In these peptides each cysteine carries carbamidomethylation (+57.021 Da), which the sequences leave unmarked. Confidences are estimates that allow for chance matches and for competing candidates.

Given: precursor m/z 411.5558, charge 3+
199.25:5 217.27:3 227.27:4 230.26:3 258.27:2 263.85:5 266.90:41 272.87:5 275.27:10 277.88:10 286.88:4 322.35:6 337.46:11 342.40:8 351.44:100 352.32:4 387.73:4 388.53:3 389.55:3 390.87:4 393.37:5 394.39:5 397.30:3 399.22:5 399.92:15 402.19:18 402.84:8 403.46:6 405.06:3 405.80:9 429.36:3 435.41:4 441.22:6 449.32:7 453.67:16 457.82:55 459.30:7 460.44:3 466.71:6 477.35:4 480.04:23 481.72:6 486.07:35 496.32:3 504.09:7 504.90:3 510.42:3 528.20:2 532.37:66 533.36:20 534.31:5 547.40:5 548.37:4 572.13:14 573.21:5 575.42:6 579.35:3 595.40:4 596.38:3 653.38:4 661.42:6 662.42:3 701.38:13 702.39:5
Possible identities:
1. HHPSIEPLFR, probability 99%
Formula: C57H85N17O14 | Mass error: -0.5 ppm | Backbone bonds with an ion: 5 of 9 | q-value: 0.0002 | Precursor neutral mass: 1231.646 Da | Residues whose order the peaks leave open: P3-S4, L8-R10
Fragment annotation:
* 351.44 = b6(2+)
* 532.37 = y4
* 266.90 = y4(2+) or b7(3+)
* 480.04 = y8(2+)
* 533.36 = y4 isotope
* 399.92 = b7(2+)
* 701.38 = b6
* 275.27 = b2
* 277.88 = b5-H2O(2+)
* 405.80 = precursor-H2O(3+)
* 342.40 = b6-H2O(2+)
* 459.30 = b4
* 661.42 = y5
* 441.22 = b4-H2O
* 702.39 = b6 isotope
* 435.41 = y3
* 662.42 = y5 isotope

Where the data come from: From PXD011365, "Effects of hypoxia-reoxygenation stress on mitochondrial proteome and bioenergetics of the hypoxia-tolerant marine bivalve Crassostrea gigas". Organism of origin: Magallana gigas. Proteins were digested with trypsin. Fragment m/z values are accurate only to about 0.5.